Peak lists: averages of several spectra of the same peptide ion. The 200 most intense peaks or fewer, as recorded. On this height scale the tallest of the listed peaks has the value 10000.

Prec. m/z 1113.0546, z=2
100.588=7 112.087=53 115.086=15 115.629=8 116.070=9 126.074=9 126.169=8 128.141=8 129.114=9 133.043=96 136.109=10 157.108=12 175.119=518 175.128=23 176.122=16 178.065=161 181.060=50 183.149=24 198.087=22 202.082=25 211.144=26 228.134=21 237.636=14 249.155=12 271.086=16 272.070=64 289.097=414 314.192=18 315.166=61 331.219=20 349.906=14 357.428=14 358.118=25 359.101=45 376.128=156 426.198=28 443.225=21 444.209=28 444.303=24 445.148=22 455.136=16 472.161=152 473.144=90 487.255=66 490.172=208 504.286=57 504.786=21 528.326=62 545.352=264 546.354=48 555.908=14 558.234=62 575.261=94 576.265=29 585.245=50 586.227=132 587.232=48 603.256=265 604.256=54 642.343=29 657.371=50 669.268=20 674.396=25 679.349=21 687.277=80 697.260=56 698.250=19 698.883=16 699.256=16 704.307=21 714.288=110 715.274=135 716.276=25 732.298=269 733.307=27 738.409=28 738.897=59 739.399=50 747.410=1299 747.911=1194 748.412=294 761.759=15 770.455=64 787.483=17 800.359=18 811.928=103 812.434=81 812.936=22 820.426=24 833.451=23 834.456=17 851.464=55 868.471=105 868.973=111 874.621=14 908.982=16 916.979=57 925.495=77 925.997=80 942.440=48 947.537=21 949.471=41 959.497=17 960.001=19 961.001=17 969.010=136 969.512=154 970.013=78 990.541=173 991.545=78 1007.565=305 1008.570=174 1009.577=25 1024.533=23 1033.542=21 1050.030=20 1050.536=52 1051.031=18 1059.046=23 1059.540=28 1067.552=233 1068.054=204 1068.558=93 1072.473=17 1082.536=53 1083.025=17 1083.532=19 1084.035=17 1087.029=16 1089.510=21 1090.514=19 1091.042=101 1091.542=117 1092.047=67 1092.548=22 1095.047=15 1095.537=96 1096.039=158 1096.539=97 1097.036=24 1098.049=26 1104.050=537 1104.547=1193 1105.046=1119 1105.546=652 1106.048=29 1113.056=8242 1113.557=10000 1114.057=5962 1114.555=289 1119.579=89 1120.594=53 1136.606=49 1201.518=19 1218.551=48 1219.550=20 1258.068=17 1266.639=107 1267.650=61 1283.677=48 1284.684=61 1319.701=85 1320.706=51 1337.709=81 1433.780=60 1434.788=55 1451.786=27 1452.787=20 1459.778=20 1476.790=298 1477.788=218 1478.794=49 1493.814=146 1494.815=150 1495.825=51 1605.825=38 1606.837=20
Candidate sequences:
1) C(cam)QSNLEPLFEGYIETLRR (confident)
PTMs: carbamidomethylation on C1
Calculated mass: 2224.0947 Da
Share of listed intensity explained: 93%
Backbone bonds with an ion: 15 of 17
Order not shown by the fragments: C1-Q2, G11-Y12
Fragment annotation: R-NH3 immonium = 112.087, R immonium = 129.114, a1 = 133.043, y1-H2O = 157.108, y1 = 175.119, y1+i = 176.122, internal PL-CO = 183.149, internal SN = 202.082, internal PL = 211.144, internal NL = 228.134, b2-H2O = 271.086, b2-NH3 = 272.070, b2 = 289.097, y2-NH3 = 314.192, internal SNL = 315.166, y2 = 331.219, b3-H2O = 358.118, b3-NH3 = 359.101, b3 = 376.128, internal QSNL = 443.225, internal SNLE = 444.209, y3 = 444.303, b4-H2O = 472.161, b4-NH3 = 473.144, internal EPLF = 487.255, b4 = 490.172, y4-NH3 = 528.326, y4 = 545.352, y4+i = 546.354, a5 = 575.261, a5+i = 576.265, b5-H2O = 585.245, b5-NH3 = 586.227, b5-NH3+i = 587.232, b5 = 603.256, b5+i = 604.256, y10^2 = 642.343, y5-NH3 = 657.371, y5 = 674.396, y11^2 = 698.883, a6 = 704.307, b6-H2O = 714.288, b6-NH3 = 715.274, b6-NH3+i = 716.276, b6 = 732.298, b6+i = 733.307, y12-H2O^2 = 738.409, y12-NH3^2 = 738.897, y12-NH3^2+i = 739.399, y12^2 = 747.410, y12^2+i = 747.911, y12^2+2i = 748.412, y6-NH3 = 770.455, y6 = 787.483, y13^2 = 811.928, y13^2+i = 812.434, y13^2+2i = 812.936, y14^2 = 868.471, y14^2+i = 868.973, y15-NH3^2 = 916.979, y15^2 = 925.495, y15^2+i = 925.997, b8 = 942.440, y16^2 = 969.010, y16^2+i = 969.512, y16^2+2i = 970.013, y8-NH3 = 990.541, y8-NH3+i = 991.545, y8 = 1007.565, y8+i = 1008.570, y8+2i = 1009.577, y17-NH3^2 = 1024.533, b9-NH3 = 1072.473, b9 = 1089.510, b9+i = 1090.514, prec-H2O^2 = 1104.050, prec-NH3^2 = 1104.547, prec-NH3^2+i = 1105.046, prec-NH3^2+2i = 1105.546, prec-NH3^2+3i = 1106.048, prec^2 = 1113.056, prec^2+i = 1113.557, prec^2+2i = 1114.057, prec^2+3i = 1114.555, y9-NH3 = 1119.579, y9-NH3+i = 1120.594, y9 = 1136.606, b10-NH3 = 1201.518, b10 = 1218.551, b10+i = 1219.550, y10-NH3 = 1266.639, y10-NH3+i = 1267.650, y10 = 1283.677, y10+i = 1284.684, y12-NH3 = 1476.790, y12-NH3+i = 1477.788, y12-NH3+2i = 1478.794, y12 = 1493.814, y12+i = 1494.815, y12+2i = 1495.825, y13-NH3 = 1605.825, y13-NH3+i = 1606.837

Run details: The sample was prepared from Homo sapiens. Fragmentation mode: HCD.